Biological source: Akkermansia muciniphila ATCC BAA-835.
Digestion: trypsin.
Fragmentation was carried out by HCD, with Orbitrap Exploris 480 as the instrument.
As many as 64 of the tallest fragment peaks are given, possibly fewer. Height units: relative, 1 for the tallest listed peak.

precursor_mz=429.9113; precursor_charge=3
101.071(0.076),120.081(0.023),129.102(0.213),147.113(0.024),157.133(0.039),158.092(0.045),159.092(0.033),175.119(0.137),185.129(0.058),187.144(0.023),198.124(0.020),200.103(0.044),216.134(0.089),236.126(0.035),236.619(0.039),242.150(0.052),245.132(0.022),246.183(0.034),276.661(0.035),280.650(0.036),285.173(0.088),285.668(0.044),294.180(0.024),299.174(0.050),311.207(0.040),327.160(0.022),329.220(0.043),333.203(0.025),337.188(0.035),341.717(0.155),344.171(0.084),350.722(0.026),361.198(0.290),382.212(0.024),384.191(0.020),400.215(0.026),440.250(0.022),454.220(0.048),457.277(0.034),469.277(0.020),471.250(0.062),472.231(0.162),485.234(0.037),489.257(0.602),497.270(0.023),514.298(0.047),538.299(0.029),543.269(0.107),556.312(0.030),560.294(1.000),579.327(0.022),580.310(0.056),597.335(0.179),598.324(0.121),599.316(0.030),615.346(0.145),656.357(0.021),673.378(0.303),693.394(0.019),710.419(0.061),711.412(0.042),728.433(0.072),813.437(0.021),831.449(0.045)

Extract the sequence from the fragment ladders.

Given a precursor m/z of 429.9113 and a charge of 3+, the neutral mass equals 1286.712 Da.

y fragments, read from the C-terminus, starting with one water and one proton (19.018):
y1 175.119: +156.101 = R
y2 361.198: +186.079 = W
y3 489.257: +128.059 = Q
y4 560.294: +71.037 = A
y5 673.378: +113.084 = L/I
y7 831.449: +158.071 = a gap that fits A + S, or G + T (order open)
Mass difference, last y ion to MH+: 456.27 = residues left unassigned

In the b series, reading runs from the N-terminus and begins at a proton (1.007):
b2 216.134: +215.127 = a gap that fits K + S (order open)
b3 329.220: +113.086 = L/I
b4 457.277: +128.057 = Q
b5 514.298: +57.021 = G
b6 615.346: +101.048 = T
b7 728.433: +113.087 = L/I

These steps get as far as [215.127]LQGTLAQWR, leaving the gaps open. L stands for leucine or isoleucine, which have the same mass.

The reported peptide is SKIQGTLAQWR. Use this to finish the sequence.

Gap 215.127 -> SK (215.127)
Whole peptide: calculated 1286.710 Da, measured 1286.712.

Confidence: good
Could also be: KSIQGTLAQWR, speculative
Explained peaks for the leading candidate:
560.29  y4
489.26  y3
673.38  y5
361.20  y2
597.34  b6-H2O
472.23  y3-NH3
615.35  b6
175.12  y1
598.32  b6-NH3
543.27  y4-NH3
216.13  b2
344.17  y2-NH3
101.07  Q immonium
728.43  b7
471.25  y8-H2O^2
710.42  b7-H2O
185.13  LA internal
242.15  IQ internal
299.17  b6-H2O^2
514.30  b5
158.09  y1-NH3
831.45  y7
200.10  AQ internal
329.22  b3
311.21  b3-H2O
157.13  LA-CO internal
236.62  y3-NH3^2
280.65  y4^2
457.28  b4
159.09  W immonium
497.27  b5-NH3
245.13  y3^2
440.25  b4-NH3
656.36  y5-NH3
813.44  y7-H2O
198.12  b2-H2O